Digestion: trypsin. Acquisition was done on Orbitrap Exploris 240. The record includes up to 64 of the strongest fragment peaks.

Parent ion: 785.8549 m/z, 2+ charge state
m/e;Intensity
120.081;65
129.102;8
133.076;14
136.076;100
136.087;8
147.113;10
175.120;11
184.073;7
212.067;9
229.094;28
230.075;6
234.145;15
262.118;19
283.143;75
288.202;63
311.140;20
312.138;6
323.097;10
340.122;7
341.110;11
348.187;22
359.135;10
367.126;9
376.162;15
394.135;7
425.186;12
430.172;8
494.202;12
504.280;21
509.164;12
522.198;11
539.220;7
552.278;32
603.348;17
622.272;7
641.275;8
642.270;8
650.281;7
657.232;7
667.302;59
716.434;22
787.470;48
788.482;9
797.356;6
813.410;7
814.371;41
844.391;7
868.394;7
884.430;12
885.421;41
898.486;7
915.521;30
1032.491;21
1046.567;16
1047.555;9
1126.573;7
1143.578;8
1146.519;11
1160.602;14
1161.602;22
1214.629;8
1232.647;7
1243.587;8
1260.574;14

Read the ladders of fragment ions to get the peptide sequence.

The neutral mass of the precursor (m/z 785.8549, 2+) is 1569.695 Da.

Here is the y series, read from the C-terminus and starting from water plus a proton (19.018):
y1 147.113: +128.095 = K
y2 234.145: +87.032 = S
y3 348.187: +114.042 = N
y5 552.278: +204.091 = possibly F + G
y6 667.302: +115.024 = tentatively D
y7 814.371: +147.069 = F
y8 885.421: +71.050 = A
y9 1032.491: +147.070 = F
y10 1146.519: +114.028 = N
y11 1260.574: +114.055 = N
Delta (MH+ - last y): 310.13 = possibly F + Y

b series, read from the N-terminus, beginning at a proton (1.007):
b2 311.140: +310.133 = possibly F + Y
b3 425.186: +114.046 = N
b4 539.220: +114.034 = N

These steps get as far as <310.133>NNFAF<115.024><204.091>NSK, leaving the gaps open.

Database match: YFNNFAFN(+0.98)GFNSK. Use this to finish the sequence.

- YF: calculated 310.132, observed 310.133
- N(+0.98): calculated 115.027, observed 115.024
- GF: calculated 204.090, observed 204.091
Total: 1569.689 Da calculated, 1569.695 Da from the precursor.

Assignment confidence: almost certain, 99%
Assigned peaks: 147.113 (y_1), 234.145 (y_2), 348.187 (y_3), 552.278 (y_5), 667.302 (y_6), 814.371 (y_7), 885.421 (y_8), 1032.491 (y_9), 1146.519 (y_10), 1260.574 (y_11), 311.140 (b_2), 425.186 (b_3), 539.220 (b_4), 129.102 (y_1-H2O), 650.281 (y_6-NH3), 797.356 (y_7-NH3), 868.394 (y_8-NH3), 622.272 (y_11-NH3++), 522.198 (b_4-NH3), 283.143 (a_2), 229.094 (NN internal), 262.118 (FN internal), 376.162 (FNN internal), 120.081 (imm F), 136.076 (imm Y)